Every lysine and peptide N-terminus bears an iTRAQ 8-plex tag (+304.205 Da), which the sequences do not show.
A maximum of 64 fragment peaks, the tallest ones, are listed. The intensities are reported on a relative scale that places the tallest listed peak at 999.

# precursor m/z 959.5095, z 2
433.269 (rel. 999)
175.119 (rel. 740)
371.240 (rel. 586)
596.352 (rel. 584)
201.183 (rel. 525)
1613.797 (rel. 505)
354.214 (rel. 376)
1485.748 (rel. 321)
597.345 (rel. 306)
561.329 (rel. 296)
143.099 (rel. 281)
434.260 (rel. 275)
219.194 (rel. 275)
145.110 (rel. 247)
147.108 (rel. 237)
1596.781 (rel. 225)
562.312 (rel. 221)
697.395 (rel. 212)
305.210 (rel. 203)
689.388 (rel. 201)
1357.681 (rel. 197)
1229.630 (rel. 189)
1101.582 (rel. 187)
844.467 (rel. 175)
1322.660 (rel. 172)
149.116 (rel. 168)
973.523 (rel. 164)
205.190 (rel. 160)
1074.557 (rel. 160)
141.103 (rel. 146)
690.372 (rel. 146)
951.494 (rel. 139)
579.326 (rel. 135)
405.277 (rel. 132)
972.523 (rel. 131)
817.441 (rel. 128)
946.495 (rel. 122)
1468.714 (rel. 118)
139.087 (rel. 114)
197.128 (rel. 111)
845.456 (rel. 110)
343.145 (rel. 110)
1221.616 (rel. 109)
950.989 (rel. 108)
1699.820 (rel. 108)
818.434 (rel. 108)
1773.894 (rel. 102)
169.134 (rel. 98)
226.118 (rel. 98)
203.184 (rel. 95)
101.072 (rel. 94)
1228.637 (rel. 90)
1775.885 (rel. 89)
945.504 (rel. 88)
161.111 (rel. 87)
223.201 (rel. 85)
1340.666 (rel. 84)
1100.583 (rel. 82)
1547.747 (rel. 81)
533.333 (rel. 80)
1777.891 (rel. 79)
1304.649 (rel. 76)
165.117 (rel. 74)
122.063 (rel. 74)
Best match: QQQQQQFTPQPVR as its M+1 isotope
Match confidence: highly likely, 90%
Other contenders: none
Modified residues: only the fixed ones | Calculated monoisotopic mass: 1916.0171 Da
Ions assigned:
101.072	immonium Q
175.119	y1+
305.210	cleaved tag
354.214	y3-NH3+
371.240	y3+
405.277	a1+
433.269	b1+
533.333	a2+
561.329	b2+
579.326	y5-NH3+
596.352	y5+
689.388	b3+
697.395	y6+
817.441	b4+
844.467	y7+
945.504	b5+
972.523	y8+
973.523	y8+ M+1
1100.583	y9+
1101.582	y9+ M+1
1228.637	y10+
1304.649	b8-NH3+
Probable co-eluting peptide: QQQEM(ox)M(ox)QAKR/2 at m/z 959.51, with b4+ 818.434, y7+ 1229.630, y8+ 1357.681, y9+ 1485.748

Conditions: Origin (species): Acanthochromis polyacanthus. Conditions of this sample: material: whole brain; time: juvenile, 5 weeks old; extract: protein, tryptic peptides, SCX fractionated; mixed channels: control and elevated CO2 (short-term, long-term, inter-generational) for sensitive and tolerant parental phenotypes. Digest: trypsin. Instrument of acquisition: Q Exactive HF.